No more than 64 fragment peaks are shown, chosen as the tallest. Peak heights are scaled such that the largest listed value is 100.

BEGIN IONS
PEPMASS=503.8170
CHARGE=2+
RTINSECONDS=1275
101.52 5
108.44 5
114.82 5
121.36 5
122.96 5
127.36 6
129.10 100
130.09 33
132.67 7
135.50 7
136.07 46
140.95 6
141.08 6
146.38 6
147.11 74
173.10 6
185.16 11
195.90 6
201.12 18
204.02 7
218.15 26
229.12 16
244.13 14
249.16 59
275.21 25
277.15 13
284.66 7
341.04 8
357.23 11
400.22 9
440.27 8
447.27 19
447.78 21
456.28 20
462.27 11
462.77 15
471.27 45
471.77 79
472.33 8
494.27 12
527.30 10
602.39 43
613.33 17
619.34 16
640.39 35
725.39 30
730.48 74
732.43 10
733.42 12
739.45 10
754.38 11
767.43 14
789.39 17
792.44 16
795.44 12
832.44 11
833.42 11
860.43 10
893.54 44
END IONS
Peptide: IYKDLVKK [probable]
Elemental formula: C48H83N11O12; Theoretical neutral mass: 1005.6223 Da; Intensity explained: 50%; Backbone bonds with an ion: 5 of 7; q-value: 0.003; Taxon: Flavobacterium johnsoniae; Observed mass: 1005.619 Da
Peaks accounted for: 147.11 -> y1, 275.21 -> y2, 602.39 -> y5, 730.48 -> y6, 893.54 -> y7, 447.27 -> y7^2, 277.15 -> b2, 732.43 -> b6, 129.10 -> y1-18, 130.09 -> y1-17, 357.23 -> y6-17^2, 249.16 -> a2, 456.28 -> int(KDLV), 136.07 -> imm. Y, 447.78 -> y7^2+i
Another precursor seems to contribute: EDKTGQLVLSHRK (3+, m/z 504.28): 440.27 -> y3, 527.30 -> y4, 640.39 -> y5, 739.45 -> y6

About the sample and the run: Sample origin: Flavobacterium johnsoniae UW101. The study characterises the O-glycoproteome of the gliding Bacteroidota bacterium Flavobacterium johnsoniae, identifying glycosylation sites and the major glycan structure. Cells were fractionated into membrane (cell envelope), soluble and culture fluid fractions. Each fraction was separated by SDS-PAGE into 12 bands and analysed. The sample: strain: UW101; extract: SDS-PAGE gel bands, trypsin digest. enzyme=trypsin. Analysis was carried out on Orbitrap Fusion Lumos.